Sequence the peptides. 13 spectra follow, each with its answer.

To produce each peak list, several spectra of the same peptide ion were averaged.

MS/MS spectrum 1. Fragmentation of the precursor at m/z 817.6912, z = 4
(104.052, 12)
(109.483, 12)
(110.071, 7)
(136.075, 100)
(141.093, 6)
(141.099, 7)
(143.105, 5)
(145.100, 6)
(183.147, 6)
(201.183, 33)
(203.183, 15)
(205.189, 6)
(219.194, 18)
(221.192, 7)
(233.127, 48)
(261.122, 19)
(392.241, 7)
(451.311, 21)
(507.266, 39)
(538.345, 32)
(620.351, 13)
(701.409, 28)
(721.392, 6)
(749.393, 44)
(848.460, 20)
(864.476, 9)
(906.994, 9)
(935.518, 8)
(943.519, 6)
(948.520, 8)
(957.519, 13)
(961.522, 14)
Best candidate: [iTRAQ8plex]-SDLEVPIAIRPTSETVMYPYYSK[iTRAQ8plex] (0.99)
PTMs: an iTRAQ 8-plex tag on the N-terminus and an iTRAQ 8-plex tag on K23
Chemical formula: C135[13C]14H235N33[15N]2O44S
Theoretical neutral mass: 3266.7358 Da
Share of listed intensity explained: 77%
Bonds covered: 12 of 22
Order not shown by the fragments: P6-E14, V16-Y18
Ion assignments: [(104.05, "imm(M)"), (136.08, "imm(Y)"), (233.13, "internal YP-CO"), (261.12, "internal YP"), (392.24, "b1"), (451.31, "y1"), (507.27, "b2"), (538.35, "y2"), (620.35, "b3"), (701.41, "y3"), (721.39, "a4"), (749.39, "b4"), (848.46, "b5"), (864.48, "y4"), (906.99, "b14++"), (943.52, "y5-H2O"), (948.52, "b15-H2O++"), (957.52, "b15++"), (961.52, "y5")]

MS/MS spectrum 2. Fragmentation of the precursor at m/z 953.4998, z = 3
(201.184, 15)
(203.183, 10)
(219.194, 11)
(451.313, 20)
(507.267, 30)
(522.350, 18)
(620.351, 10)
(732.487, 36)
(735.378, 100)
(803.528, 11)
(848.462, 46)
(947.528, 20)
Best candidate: [iTRAQ8plex]-SDLDIVSNASC[Carbamidomethyl]TTNC[Carbamidomethyl]LAPLAK[iTRAQ8plex] (0.90)
PTMs: an iTRAQ 8-plex tag on the N-terminus, carbamidomethylation on C11, carbamidomethylation on C15 and an iTRAQ 8-plex tag on K21
Chemical formula: C106[13C]14H204N32[15N]2O41S2
Theoretical neutral mass: 2857.4775 Da
Share of listed intensity explained: 89%
Bonds covered: 9 of 20
Order not shown by the fragments: S1-D2, S7-L16, P18-L19
Ion assignments: [(451.31, "y1"), (507.27, "b2"), (522.35, "y2"), (620.35, "b3"), (732.49, "y4"), (735.38, "b4"), (803.53, "y5"), (848.46, "b5"), (947.53, "b6")]

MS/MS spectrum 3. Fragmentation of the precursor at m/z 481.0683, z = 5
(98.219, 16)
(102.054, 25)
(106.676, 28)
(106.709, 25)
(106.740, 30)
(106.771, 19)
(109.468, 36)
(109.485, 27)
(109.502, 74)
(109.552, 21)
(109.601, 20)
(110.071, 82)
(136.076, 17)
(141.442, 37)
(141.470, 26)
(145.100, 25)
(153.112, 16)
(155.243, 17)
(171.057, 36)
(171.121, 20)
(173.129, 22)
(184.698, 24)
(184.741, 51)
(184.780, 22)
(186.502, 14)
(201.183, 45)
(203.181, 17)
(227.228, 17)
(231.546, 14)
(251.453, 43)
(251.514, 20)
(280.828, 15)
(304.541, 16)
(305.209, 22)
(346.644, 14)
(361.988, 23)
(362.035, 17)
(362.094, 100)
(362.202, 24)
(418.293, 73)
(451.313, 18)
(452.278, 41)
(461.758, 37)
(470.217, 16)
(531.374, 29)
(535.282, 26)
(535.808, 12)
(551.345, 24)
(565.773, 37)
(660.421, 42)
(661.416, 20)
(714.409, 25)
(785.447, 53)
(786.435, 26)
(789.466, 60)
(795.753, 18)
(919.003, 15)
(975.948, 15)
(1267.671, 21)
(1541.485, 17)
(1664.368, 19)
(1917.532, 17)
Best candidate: [iTRAQ8plex]-FVYAHFPINASIGGDGK[iTRAQ8plex] (0.90)
PTMs: an iTRAQ 8-plex tag on the N-terminus and an iTRAQ 8-plex tag on K17
Chemical formula: C98[13C]14H169N27[15N]2O29
Theoretical neutral mass: 2400.3051 Da
Share of listed intensity explained: 19%
Bonds covered: 7 of 16
Order not shown by the fragments: P7-G16
Ion assignments: [(110.07, "imm(H)"), (136.08, "imm(Y)"), (305.21, "tag ion"), (451.31, "y1"), (452.28, "b1"), (461.76, "b5++"), (535.28, "b6++"), (551.35, "b2"), (714.41, "b3"), (785.45, "b4")]

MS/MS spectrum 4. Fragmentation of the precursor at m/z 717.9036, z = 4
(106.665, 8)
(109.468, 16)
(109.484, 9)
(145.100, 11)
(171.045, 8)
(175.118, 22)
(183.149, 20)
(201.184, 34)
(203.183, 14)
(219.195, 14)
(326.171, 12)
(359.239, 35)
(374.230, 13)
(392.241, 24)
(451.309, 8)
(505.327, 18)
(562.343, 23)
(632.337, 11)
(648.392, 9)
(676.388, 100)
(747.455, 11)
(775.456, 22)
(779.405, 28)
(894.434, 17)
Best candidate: [iTRAQ8plex]-SLGNVIDPLDTIK[iTRAQ8plex]DFGTDALR (0.99)
PTMs: an iTRAQ 8-plex tag on the N-terminus and an iTRAQ 8-plex tag on K13
Chemical formula: C113[13C]14H210N32[15N]2O40
Theoretical neutral mass: 2867.5854 Da
Share of listed intensity explained: 68%
Bonds covered: 10 of 20
Order not shown by the fragments: I6-K13, G16-D18, A19-L20
Ion assignments: [(175.12, "y1"), (326.17, "internal IDP"), (359.24, "y3"), (392.24, "b1"), (505.33, "b2"), (562.34, "b3"), (632.34, "y6"), (648.39, "a4"), (676.39, "b4"), (747.46, "a5"), (775.46, "b5"), (779.41, "y7"), (894.43, "y8")]

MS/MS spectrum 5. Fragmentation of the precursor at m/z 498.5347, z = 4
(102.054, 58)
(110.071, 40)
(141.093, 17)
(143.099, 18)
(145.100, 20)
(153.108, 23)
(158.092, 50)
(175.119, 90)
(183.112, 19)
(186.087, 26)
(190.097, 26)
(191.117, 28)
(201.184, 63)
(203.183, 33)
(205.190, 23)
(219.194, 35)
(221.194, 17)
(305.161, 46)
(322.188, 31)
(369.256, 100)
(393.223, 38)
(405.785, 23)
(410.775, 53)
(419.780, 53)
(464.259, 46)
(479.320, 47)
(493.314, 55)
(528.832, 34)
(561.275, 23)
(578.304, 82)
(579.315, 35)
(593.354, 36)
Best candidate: [iTRAQ8plex]-K[iTRAQ8plex]TFAEEVNAAFR (0.99)
PTMs: an iTRAQ 8-plex tag on the N-terminus and an iTRAQ 8-plex tag on K1
Chemical formula: C76[13C]14H143N23[15N]2O25
Theoretical neutral mass: 1990.1097 Da
Share of listed intensity explained: 66%
Bonds covered: 10 of 11
Order not shown by the fragments: E6-V7
Ion assignments: [(102.05, "imm(E)"), (158.09, "y1-NH3"), (175.12, "y1"), (186.09, "internal NA"), (305.16, "y2-NH3"), (322.19, "y2"), (369.26, "b1++"), (393.22, "y3"), (410.78, "b2-H2O++"), (419.78, "b2++"), (464.26, "y4"), (493.31, "b3++"), (528.83, "b4++"), (561.28, "y5-NH3"), (578.30, "y5"), (579.32, "y5 13C"), (593.35, "b5++")]

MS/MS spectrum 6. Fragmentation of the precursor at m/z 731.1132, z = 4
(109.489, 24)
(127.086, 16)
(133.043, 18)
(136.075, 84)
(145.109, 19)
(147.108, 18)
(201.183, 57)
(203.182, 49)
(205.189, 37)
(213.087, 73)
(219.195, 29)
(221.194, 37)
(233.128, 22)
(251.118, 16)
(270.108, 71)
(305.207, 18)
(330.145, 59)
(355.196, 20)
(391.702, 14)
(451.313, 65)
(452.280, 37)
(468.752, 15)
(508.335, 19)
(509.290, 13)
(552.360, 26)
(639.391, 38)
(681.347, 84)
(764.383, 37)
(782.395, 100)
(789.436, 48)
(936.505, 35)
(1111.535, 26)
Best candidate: [iTRAQ8plex]-FGGDTPYSIMFGPDIC[Carbamidomethyl]GYSTK[iTRAQ8plex] (0.90)
PTMs: an iTRAQ 8-plex tag on the N-terminus, carbamidomethylation on C16 and an iTRAQ 8-plex tag on K21
Chemical formula: C118[13C]14H197N29[15N]2O39S2
Theoretical neutral mass: 2920.4237 Da
Share of listed intensity explained: 56%
Bonds covered: 7 of 20
Order not shown by the fragments: G3-D4, P6-Y18
Ion assignments: [(133.04, "imm(C(cam))"), (136.08, "imm(Y)"), (213.09, "internal PD"), (270.11, "internal GPD"), (305.21, "tag ion"), (451.31, "y1"), (452.28, "b1"), (509.29, "b2"), (552.36, "y2"), (639.39, "y3"), (681.35, "b4"), (764.38, "b5-H2O"), (782.40, "b5"), (1111.54, "b8-H2O")]

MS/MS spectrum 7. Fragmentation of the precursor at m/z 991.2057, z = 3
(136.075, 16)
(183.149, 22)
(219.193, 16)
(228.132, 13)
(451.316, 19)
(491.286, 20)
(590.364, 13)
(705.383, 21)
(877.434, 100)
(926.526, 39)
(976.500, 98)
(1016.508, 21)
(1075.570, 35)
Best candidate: [iTRAQ8plex]-WVDGDVVQALAYDVPIPGYGTK[iTRAQ8plex] (0.90)
PTMs: an iTRAQ 8-plex tag on the N-terminus and an iTRAQ 8-plex tag on K22
Chemical formula: C124[13C]14H211N31[15N]2O39
Theoretical neutral mass: 2970.5952 Da
Share of listed intensity explained: 86%
Bonds covered: 8 of 21
Order not shown by the fragments: G4-D5, Q8-I16, P17-T21
Ion assignments: [(136.08, "imm(Y)"), (228.13, "internal VQ"), (451.32, "y1"), (491.29, "b1"), (590.36, "b2"), (705.38, "b3"), (877.43, "b5"), (926.53, "y6"), (976.50, "b6"), (1075.57, "b7")]

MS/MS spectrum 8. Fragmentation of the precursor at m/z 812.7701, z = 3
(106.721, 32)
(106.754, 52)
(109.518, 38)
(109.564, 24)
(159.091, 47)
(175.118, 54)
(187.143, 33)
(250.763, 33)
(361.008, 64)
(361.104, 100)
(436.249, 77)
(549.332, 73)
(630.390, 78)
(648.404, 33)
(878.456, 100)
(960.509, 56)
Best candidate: [iTRAQ8plex]-MLVDDIGDVTITNDGATILR (0.90)
PTMs: an iTRAQ 8-plex tag on the N-terminus
Chemical formula: C97[13C]7H178N27[15N]O36S
Theoretical neutral mass: 2435.2884 Da
Share of listed intensity explained: 53%
Bonds covered: 7 of 19
Order not shown by the fragments: I6-I11, T12-D14, G15-L19
Ion assignments: [(175.12, "y1"), (436.25, "b1"), (549.33, "b2"), (630.39, "y6"), (648.40, "b3"), (878.46, "b5"), (960.51, "y9")]

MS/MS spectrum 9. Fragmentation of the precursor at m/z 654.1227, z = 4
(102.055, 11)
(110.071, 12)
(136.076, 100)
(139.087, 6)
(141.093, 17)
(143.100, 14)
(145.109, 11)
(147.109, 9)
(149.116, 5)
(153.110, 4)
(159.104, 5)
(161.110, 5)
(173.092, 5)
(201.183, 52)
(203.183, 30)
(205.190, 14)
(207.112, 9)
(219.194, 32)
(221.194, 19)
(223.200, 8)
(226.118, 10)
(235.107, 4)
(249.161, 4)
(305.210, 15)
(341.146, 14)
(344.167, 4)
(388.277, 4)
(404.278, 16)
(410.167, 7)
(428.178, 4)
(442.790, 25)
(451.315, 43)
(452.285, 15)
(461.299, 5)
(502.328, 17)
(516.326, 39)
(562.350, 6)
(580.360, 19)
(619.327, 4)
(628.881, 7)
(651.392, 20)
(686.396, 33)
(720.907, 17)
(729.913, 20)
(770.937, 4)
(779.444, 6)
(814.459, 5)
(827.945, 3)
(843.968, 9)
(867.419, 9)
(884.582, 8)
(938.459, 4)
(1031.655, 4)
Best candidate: [iTRAQ8plex]-FK[iTRAQ8plex]FPQDSVELYAEK[iTRAQ8plex] (0.99)
PTMs: an iTRAQ 8-plex tag on the N-terminus, an iTRAQ 8-plex tag on K2 and an iTRAQ 8-plex tag on K14
Chemical formula: C101[13C]21H189N26[15N]3O33
Theoretical neutral mass: 2612.4618 Da
Share of listed intensity explained: 58%
Bonds covered: 12 of 13
Order not shown by the fragments: P4-Q5
Ion assignments: [(102.06, "imm(E)"), (136.08, "imm(Y)"), (207.11, "internal YA-CO"), (226.12, "internal PQ"), (235.11, "internal YA"), (305.21, "tag ion"), (341.15, "internal PQD"), (428.18, "internal PQDS"), (442.79, "b2++"), (451.32, "y1"), (452.29, "b1"), (516.33, "b3++"), (562.35, "y2-H2O"), (580.36, "y2"), (628.88, "b5++"), (651.39, "y3"), (686.40, "b6++"), (720.91, "b7-H2O++"), (729.91, "b7++"), (770.94, "b8-NH3++"), (779.44, "b8++"), (814.46, "y4"), (843.97, "b9++"), (884.58, "b2"), (1031.66, "b3")]

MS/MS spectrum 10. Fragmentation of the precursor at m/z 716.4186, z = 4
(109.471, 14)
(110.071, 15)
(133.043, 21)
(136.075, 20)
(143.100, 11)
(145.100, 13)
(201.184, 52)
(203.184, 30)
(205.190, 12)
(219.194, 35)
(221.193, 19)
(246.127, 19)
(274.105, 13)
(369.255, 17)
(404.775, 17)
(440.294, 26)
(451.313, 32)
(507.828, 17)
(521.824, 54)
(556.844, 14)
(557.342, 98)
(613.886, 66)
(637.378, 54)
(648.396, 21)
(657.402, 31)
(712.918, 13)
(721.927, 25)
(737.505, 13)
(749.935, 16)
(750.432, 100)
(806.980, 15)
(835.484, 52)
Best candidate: [iTRAQ8plex]-K[iTRAQ8plex]AAYALSEGLGVIAC[Carbamidomethyl]IGEK[iTRAQ8plex] (0.99)
PTMs: an iTRAQ 8-plex tag on the N-terminus, an iTRAQ 8-plex tag on K1, carbamidomethylation on C15 and an iTRAQ 8-plex tag on K19
Chemical formula: C107[13C]21H216N31[15N]3O36S
Theoretical neutral mass: 2861.6453 Da
Share of listed intensity explained: 72%
Bonds covered: 13 of 18
Order not shown by the fragments: V12-I16, G17-E18
Ion assignments: [(133.04, "imm(C(cam))"), (136.08, "imm(Y)"), (274.11, "internal SEG"), (369.26, "b1++"), (404.78, "b2++"), (440.29, "b3++"), (451.31, "y1"), (521.82, "b4++"), (557.34, "b5++"), (613.89, "b6++"), (637.38, "y3"), (648.40, "b7-H2O++"), (657.40, "b7++"), (712.92, "b8-H2O++"), (721.93, "b8++"), (737.51, "b1"), (750.43, "b9++"), (806.98, "b10++"), (835.48, "b11++")]

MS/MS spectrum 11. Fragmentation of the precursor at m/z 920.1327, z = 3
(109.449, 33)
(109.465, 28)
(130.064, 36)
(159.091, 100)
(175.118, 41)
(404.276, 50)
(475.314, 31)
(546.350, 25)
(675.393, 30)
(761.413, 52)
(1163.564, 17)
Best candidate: [iTRAQ8plex]-VAAESSTGTWTTVWTDGLTSLDR (0.90)
PTMs: an iTRAQ 8-plex tag on the N-terminus
Chemical formula: C113[13C]7H188N31[15N]O42
Theoretical neutral mass: 2757.3764 Da
Share of listed intensity explained: 78%
Bonds covered: 7 of 22
Order not shown by the fragments: S5-V13, W14-D16, G17-D22
Ion assignments: [(159.09, "imm(W)"), (175.12, "y1"), (404.28, "b1"), (475.31, "b2"), (546.35, "b3"), (675.39, "b4"), (761.41, "y7"), (1163.56, "y10")]

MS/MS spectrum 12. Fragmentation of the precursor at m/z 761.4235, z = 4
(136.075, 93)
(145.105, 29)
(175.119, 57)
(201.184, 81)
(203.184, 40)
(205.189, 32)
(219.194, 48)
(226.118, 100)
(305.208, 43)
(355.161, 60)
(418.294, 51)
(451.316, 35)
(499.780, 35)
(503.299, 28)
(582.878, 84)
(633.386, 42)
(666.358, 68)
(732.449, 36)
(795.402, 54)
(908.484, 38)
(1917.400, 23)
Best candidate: [iTRAQ8plex]-LSQVK[iTRAQ8plex]PPSSFTPQEIEYLTNR (0.90)
PTMs: an iTRAQ 8-plex tag on the N-terminus and an iTRAQ 8-plex tag on K5
Chemical formula: C123[13C]14H220N34[15N]2O41
Theoretical neutral mass: 3041.6647 Da
Share of listed intensity explained: 70%
Bonds covered: 9 of 20
Order not shown by the fragments: S2-Q3, P6-E14, L18-N20
Ion assignments: [(136.08, "imm(Y)"), (175.12, "y1"), (226.12, "internal PQ"), (305.21, "tag ion"), (355.16, "internal PQE"), (418.29, "b1"), (503.30, "y4"), (582.88, "b5++"), (633.39, "b3"), (666.36, "y5"), (732.45, "b4"), (795.40, "y6"), (908.48, "y7")]

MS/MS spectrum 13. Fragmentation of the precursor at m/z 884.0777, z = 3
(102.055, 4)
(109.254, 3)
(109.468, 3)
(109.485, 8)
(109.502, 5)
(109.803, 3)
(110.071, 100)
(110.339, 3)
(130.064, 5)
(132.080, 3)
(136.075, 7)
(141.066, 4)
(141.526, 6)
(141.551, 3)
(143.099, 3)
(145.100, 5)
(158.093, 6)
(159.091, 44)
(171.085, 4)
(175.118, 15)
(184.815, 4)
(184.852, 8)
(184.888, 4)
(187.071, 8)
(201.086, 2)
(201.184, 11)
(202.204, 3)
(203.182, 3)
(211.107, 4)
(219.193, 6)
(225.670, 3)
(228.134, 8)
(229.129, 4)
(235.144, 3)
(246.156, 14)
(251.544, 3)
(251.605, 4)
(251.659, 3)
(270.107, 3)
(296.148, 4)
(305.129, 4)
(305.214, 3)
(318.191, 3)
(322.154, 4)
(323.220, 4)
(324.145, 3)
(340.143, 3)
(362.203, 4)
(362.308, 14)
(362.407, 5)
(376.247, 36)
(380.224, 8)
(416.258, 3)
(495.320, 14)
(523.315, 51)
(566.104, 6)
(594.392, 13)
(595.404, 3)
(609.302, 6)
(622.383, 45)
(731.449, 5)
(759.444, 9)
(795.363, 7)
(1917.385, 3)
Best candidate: [iTRAQ8plex]-AFVHWYVGEGM[Oxidation]EEGEFSEAR (0.85) / [iTRAQ8plex]-AFVHW[Oxidation]YVGEGMEEGEFSEAR (0.05)
PTMs: an iTRAQ 8-plex tag on the N-terminus and oxidation on M11
Chemical formula: C112[13C]7H168N29[15N]O37S
Theoretical neutral mass: 2649.2113 Da
Share of listed intensity explained: 69%
Bonds covered: 8 of 19
Order not shown by the fragments: W5-E13, G14-E15, F16-E18
Ion assignments, taking the likeliest candidate: [(102.06, "imm(E)"), (110.07, "imm(H)"), (136.08, "imm(Y)"), (158.09, "y1-NH3"), (159.09, "imm(W)"), (175.12, "y1"), (187.07, "internal GE"), (201.09, "internal EA"), (229.13, "y2-NH3"), (246.16, "y2"), (296.15, "y5-H2O++"), (305.21, "tag ion"), (324.15, "internal HW"), (376.25, "b1"), (380.22, "b4++"), (495.32, "a2"), (523.32, "b2"), (594.39, "a3"), (595.40, "a3 13C"), (609.30, "y5"), (622.38, "b3"), (731.45, "a4"), (759.44, "b4"), (795.36, "y7")]

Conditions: The sample under study is from Arabidopsis thaliana. Which fragmentation method? HCD.